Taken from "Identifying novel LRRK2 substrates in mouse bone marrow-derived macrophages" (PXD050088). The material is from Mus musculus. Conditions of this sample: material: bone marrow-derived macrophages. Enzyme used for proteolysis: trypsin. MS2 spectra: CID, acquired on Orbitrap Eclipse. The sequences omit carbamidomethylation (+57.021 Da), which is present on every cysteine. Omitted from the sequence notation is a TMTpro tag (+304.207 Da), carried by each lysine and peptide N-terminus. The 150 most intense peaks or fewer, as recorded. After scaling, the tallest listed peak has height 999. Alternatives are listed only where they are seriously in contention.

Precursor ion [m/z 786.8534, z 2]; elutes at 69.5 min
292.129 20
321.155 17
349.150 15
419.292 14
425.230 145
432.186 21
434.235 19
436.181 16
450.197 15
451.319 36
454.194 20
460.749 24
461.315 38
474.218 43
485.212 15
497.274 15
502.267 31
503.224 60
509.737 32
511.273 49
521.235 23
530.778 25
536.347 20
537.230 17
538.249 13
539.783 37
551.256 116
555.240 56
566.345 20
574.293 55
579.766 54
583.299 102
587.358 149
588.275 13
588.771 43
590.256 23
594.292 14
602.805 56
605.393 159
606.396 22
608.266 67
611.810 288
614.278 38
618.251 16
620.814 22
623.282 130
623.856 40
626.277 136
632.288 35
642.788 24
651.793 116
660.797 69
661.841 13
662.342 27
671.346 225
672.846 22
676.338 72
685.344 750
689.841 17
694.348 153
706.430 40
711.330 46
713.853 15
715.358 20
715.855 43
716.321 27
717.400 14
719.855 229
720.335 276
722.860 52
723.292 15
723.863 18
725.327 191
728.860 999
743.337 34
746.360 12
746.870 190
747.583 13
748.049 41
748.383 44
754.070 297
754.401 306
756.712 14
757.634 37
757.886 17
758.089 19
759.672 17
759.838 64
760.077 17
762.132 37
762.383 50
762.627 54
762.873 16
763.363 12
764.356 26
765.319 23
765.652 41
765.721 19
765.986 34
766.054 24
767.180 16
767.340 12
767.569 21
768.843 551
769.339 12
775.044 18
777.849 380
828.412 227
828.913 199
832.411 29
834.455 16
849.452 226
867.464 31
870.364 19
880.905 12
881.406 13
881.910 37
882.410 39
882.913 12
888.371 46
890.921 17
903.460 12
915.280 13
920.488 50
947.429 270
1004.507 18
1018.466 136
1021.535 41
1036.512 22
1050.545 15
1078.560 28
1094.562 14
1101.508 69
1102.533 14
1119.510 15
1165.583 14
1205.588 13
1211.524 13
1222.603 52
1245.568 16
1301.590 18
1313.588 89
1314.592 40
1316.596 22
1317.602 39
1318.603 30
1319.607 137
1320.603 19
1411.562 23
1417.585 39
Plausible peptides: {"RGS(+79.97)FDATGSGFS": 0.99}
Elemental formula: C58[13C]7H99N16[15N]2O25P | Monoisotopic mass: 1571.6942 Da | Backbone bonds with an ion: 9 of 11 | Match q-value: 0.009 | From protein: Plectin (Plec, Q9QXS1) | Measured neutral mass: 1571.692 Da | Residues whose order the peaks leave open: G2-S3, F11-S12
What each peak is: {"454.194": "y5", "555.240": "y6", "626.277": "y7", "888.371": "y9", "461.315": "b1", "832.411": "b4", "947.429": "b5", "1018.466": "b6", "509.737": "b6++", "1119.510": "b7", "588.771": "b8++", "632.288": "b9++", "660.797": "b10++", "292.129": "y3-H2O", "436.181": "y5-H2O", "537.230": "y6-H2O", "608.266": "y7-H2O", "723.292": "y8-H2O", "870.364": "y9-H2O", "587.358": "b3-H3PO4", "849.452": "b5-H3PO4", "920.488": "b6-H3PO4", "460.749": "b6-H3PO4++", "1021.535": "b7-H3PO4", "1101.508": "b7-H2O", "511.273": "b7-H3PO4++", "551.256": "b7-H2O++", "1078.560": "b8-H3PO4", "539.783": "b8-H3PO4++", "579.766": "b8-H2O++", "1165.583": "b9-H3PO4", "1245.568": "b9-H2O", "583.299": "b9-H3PO4++", "623.282": "b9-H2O++", "1222.603": "b10-H3PO4", "611.810": "b10-H3PO4++", "651.793": "b10-H2O++", "725.327": "b11-H2O++", "777.849": "precursor-H2O++", "349.150": "GSGF internal"}